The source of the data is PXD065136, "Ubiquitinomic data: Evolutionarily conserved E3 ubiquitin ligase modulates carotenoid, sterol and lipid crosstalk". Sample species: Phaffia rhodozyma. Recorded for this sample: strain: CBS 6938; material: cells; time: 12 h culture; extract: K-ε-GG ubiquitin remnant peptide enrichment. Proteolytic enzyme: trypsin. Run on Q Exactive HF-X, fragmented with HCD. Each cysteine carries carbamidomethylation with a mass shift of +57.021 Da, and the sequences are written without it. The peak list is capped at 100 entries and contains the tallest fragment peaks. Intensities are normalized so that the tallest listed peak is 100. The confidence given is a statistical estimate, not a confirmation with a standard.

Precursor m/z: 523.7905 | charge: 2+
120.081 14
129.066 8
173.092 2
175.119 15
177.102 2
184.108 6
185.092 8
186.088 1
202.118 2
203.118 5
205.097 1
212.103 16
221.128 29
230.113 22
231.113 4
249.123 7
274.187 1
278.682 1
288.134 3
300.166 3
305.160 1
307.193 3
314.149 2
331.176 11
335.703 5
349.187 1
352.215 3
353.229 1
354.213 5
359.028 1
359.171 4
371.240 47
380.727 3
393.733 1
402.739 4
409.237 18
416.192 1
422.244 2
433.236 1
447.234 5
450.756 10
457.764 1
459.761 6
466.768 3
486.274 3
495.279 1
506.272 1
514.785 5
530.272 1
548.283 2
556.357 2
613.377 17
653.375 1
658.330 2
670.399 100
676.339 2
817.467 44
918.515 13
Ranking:
1. GATFGK(+114.04)PVR (very strong)
Modified residues: a diglycine remnant of ubiquitin on K6; Calculated monoisotopic mass: 1045.5669 Da; Error: -0.4 ppm; Intensity explained: 87%; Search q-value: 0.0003; Protein: Ribosomal protein L15 (A0A0F7SEZ5); Position in protein: 78-86; Observed mass: 1045.566 Da
Assignments:
- y_1, 175.119
- y_2, 274.187
- y_3, 371.240
- y_4, 613.377
- y_4^2, 307.193
- y_5, 670.399
- y_5^2, 335.703
- y_6, 817.467
- y_6^2, 409.237
- y_7, 918.515
- y_7^2, 459.761
- y_8^2, 495.279
- b_2, 129.066
- b_3, 230.113
- b_6, 676.339
- y_3-18, 353.229
- y_3-17, 354.213
- y_5-17, 653.375
- y_7-18^2, 450.756
- y_8-18^2, 486.274
- b_3-18, 212.103
- b_4-18, 359.171
- b_5-18, 416.192
- b_6-18, 658.330
- a_3, 202.118
- prec-18^2, 514.785
- int AT, 173.092
- int FG-28, 177.102
- int FG, 205.097
- int TF-28, 221.128
- int TF-18, 231.113
- int TF, 249.123
- int GK(+114.04), 300.166
- int FGK(+114.04), 447.234
- int TFGK(+114.04), 548.283
- Imm-F, 120.081